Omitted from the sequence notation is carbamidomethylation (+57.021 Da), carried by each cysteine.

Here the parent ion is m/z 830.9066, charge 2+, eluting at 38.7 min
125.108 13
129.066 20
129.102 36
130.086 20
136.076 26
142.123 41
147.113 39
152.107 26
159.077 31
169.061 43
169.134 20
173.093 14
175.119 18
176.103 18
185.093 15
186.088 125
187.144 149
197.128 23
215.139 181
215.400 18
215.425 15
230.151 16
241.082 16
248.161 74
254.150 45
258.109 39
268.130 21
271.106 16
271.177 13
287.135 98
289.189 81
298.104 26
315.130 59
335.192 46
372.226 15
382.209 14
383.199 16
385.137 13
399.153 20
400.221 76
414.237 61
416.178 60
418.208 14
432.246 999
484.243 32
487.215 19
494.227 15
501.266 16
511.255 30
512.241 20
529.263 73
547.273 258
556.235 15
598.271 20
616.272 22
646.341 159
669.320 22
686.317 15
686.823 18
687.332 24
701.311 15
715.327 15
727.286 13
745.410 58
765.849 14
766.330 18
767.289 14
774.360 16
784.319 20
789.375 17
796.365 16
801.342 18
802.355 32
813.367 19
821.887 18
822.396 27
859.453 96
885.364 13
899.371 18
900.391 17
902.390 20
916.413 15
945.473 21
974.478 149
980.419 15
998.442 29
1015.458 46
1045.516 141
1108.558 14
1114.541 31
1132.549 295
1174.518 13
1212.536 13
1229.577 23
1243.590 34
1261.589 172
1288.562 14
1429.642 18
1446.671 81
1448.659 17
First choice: LTGQESADNVVDPSTK (confidence 99%)
Modifications: none; Monoisotopic mass: 1659.7952 Da; Bond coverage: 14 of 15; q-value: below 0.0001; Protein's organism: Ectocarpus siliculosus; Neutral mass: 1659.799 Da; Order not fixed by the main ion series: G3-Q4
Explained peaks: 432.246: y4, 1132.549: y11, 547.273: y5, 215.139: b2, 1261.589: y12, 646.341: y6, 974.478: y9, 187.144: a2, 1045.516: y10, 186.088: internal GQ, 287.135: internal TGQ, 859.453: y8, 1446.671: y14, 400.221: b4, 248.161: y2, 529.263: b5, 414.237: y4-H2O, 416.178: internal TGQE, 315.130: internal GQE, 745.410: y7, 335.192: y3, 254.150: b3-H2O, 147.113: y1, 258.109: internal QE, 129.102: y1-H2O, 1243.590: y12-H2O, 802.355: b8, 159.077: internal TG, 1114.541: b11, 511.255: b5-H2O, 998.442: b10-NH3, 822.396: precursor-NH3 2+, 687.332: b7, 1229.577: b12, 197.128: b2-H2O, 669.320: b7-H2O, 130.086: y1-NH3, 512.241: b5-NH3, 899.371: b9-NH3, 686.823: y13-NH3 2+, 1429.642: y14-NH3, 230.151: y2-H2O, 501.266: a5, 774.360: y15 2+, 686.317: y13-H2O 2+, 372.226: a4, 715.327: y14-NH3 2+, 185.093: internal PS, 765.849: y15-NH3 2+, 382.209: b4-H2O, 1212.536: b12-NH3

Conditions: Taxon: Ectocarpus siliculosus. Recorded for this sample: strain: Ec32; material: histones from isolated nuclei; extract: acid-extracted histones, SDS-PAGE gel band, protease digest. Proteolytic enzyme: trypsin. Fragmentation by HCD; spectra measured on Q Exactive HF-X.